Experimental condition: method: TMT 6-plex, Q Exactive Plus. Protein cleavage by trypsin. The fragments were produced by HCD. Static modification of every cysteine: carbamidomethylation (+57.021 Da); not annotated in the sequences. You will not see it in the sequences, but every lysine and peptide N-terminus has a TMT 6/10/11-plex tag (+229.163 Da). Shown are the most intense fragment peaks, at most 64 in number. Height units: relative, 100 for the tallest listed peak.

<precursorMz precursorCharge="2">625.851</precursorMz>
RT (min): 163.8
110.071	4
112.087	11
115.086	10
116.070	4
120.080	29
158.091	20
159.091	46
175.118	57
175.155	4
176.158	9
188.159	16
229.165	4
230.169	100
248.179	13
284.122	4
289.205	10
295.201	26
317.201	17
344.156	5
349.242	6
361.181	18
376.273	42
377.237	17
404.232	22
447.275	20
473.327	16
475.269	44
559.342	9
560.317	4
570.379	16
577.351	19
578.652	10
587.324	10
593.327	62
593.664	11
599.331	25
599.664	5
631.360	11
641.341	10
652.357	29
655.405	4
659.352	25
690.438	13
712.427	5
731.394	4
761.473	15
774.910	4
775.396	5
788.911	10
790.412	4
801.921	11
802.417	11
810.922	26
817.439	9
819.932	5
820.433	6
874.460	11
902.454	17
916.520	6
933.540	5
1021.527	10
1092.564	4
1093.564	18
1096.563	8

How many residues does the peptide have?
The peptide has 9 residues.

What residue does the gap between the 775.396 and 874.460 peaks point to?
Difference 99.064, in line with valine (V) (residue mass 99.068).

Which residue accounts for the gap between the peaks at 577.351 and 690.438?
The difference is 113.087, which corresponds to leucine or isoleucine (L/I), residue mass 113.084.

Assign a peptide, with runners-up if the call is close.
{"FVTLAEGER": "99%"}

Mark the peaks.
112.087,imm. R-17
120.080,imm. F
158.091,y1-17
175.118,y1
230.169,tag ion
344.156,y3-17
349.242,a1
361.181,y3
377.237,b1
559.342,b3-18
577.351,b3
690.438,b4
761.473,b5
775.396,y7
874.460,y8

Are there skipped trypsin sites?
No.

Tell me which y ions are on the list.
y1, y3, y7 and y8.

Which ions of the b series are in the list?
b1, b3, b4 and b5.

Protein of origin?
Cilia- and flagella-associated protein 206 (CHLRE_04g230340v5, A0A2K3DUY6), residues 156 to 164.